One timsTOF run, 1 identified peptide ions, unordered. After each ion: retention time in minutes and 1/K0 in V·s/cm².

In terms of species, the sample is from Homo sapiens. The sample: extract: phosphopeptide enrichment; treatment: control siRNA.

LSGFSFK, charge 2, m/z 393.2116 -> 1/K0 0.715, RT 26.8 min